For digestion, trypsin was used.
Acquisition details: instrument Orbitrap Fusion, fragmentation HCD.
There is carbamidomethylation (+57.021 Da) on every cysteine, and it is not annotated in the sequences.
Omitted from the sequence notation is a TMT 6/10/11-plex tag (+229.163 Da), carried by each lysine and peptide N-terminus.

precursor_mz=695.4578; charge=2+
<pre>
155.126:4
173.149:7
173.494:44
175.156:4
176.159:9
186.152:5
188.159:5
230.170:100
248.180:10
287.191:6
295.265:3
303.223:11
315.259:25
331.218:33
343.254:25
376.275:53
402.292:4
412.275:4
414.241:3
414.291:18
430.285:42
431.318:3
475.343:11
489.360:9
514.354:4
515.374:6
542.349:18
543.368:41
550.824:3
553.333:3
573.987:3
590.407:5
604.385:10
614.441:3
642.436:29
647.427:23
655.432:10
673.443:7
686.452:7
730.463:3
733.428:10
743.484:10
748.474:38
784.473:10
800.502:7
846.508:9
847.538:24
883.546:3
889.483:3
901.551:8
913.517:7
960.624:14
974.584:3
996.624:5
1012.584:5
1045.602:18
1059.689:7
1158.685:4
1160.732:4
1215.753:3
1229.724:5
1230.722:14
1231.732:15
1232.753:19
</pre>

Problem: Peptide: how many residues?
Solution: 9 residues long.

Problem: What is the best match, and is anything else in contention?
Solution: TVLVTGTIK
Reliability: 99%

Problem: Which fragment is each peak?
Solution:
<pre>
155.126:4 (n/a)
173.149:7 (n/a)
173.494:44 (n/a)
175.156:4 (n/a)
176.159:9 (n/a)
186.152:5 (n/a)
188.159:5 (n/a)
230.170:100 (tag ion)
248.180:10 (n/a)
287.191:6 (n/a)
295.265:3 (n/a)
303.223:11 (a1)
315.259:25 (n/a)
331.218:33 (b1)
343.254:25 (n/a)
376.275:53 (y1)
402.292:4 (a2)
412.275:4 (b2-18)
414.241:3 (n/a)
414.291:18 (n/a)
430.285:42 (b2)
431.318:3 (n/a)
475.343:11 (n/a)
489.360:9 (y2)
514.354:4 (n/a)
515.374:6 (a3)
542.349:18 (n/a)
543.368:41 (b3)
550.824:3 (n/a)
553.333:3 (n/a)
573.987:3 (n/a)
590.407:5 (y3)
604.385:10 (n/a)
614.441:3 (a4)
642.436:29 (b4)
647.427:23 (y4)
655.432:10 (n/a)
673.443:7 (n/a)
686.452:7 (precursor-18^2)
730.463:3 (y5-18)
733.428:10 (n/a)
743.484:10 (b5)
748.474:38 (y5)
784.473:10 (n/a)
800.502:7 (b6)
846.508:9 (n/a)
847.538:24 (y6)
883.546:3 (b7-18)
889.483:3 (n/a)
901.551:8 (b7)
913.517:7 (n/a)
960.624:14 (y7)
974.584:3 (n/a)
996.624:5 (b8-18)
1012.584:5 (n/a)
1045.602:18 (n/a)
1059.689:7 (y8)
1158.685:4 (n/a)
1160.732:4 (n/a)
1215.753:3 (n/a)
1229.724:5 (n/a)
1230.722:14 (n/a)
1231.732:15 (n/a)
1232.753:19 (n/a)
</pre>
Probable co-eluting peptide: IAQLEEVK (2+, m/z 694.43): 414.291 [b2], 475.343 [y2], 542.349 [b3], 604.385 [y3], 655.432 [b4], 733.428 [y4], 784.473 [b5], 846.508 [y5], 913.517 [b6], 1012.584 [b7], 1045.602 [y7]